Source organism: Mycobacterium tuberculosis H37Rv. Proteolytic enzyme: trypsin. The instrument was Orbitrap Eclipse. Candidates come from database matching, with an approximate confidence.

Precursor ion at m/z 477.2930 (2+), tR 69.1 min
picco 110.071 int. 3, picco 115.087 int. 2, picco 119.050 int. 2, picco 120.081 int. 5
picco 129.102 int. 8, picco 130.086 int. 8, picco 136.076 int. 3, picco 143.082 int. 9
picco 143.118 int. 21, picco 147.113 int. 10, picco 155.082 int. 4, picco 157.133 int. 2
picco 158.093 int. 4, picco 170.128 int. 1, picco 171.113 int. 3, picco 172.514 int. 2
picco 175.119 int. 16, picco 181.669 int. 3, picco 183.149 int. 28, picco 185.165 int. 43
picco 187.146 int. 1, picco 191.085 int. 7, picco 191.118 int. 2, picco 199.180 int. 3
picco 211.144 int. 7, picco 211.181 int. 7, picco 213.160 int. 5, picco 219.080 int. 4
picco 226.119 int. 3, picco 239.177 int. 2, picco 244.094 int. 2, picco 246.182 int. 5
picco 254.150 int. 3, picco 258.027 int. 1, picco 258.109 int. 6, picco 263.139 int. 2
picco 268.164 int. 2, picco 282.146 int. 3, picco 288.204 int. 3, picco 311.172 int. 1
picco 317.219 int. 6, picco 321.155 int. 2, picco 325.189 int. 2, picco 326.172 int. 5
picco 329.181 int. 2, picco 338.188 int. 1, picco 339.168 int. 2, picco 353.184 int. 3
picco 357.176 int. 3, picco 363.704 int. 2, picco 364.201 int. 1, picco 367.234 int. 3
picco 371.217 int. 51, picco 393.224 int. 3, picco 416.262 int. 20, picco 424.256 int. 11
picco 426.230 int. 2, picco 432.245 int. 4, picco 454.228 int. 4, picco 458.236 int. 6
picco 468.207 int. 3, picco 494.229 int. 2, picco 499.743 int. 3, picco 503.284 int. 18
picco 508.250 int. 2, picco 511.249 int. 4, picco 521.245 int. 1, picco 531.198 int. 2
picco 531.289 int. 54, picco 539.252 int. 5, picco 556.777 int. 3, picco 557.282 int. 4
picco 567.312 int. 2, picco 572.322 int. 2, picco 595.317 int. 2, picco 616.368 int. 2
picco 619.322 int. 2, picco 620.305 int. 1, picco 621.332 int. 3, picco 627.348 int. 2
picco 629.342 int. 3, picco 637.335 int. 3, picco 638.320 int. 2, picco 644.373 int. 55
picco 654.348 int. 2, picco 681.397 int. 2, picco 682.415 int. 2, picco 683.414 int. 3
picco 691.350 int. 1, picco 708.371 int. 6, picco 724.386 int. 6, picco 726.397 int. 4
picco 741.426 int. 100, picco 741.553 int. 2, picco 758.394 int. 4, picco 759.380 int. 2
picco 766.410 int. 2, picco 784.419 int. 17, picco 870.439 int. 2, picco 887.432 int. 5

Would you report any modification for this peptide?
Negative.

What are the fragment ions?
741.426  y6
644.373  y5
531.289  y4
371.217  y6²⁺
185.165  a2
183.149  internal IP-CO
416.262  y3
175.119  y1
211.144  internal IP
213.160  b2
326.172  internal PLD
454.228  internal PLDQ
158.093  y1-NH3
357.176  internal LDQ
288.204  y2
627.348  y5-NH3
567.312  internal PLDQI
244.094  internal DQ

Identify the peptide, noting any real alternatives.
VIPLDQIR (near certain)

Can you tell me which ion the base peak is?
Peak at m/z 741.426, assigned y6: the last 6 residues (PLDQIR), charge 1+.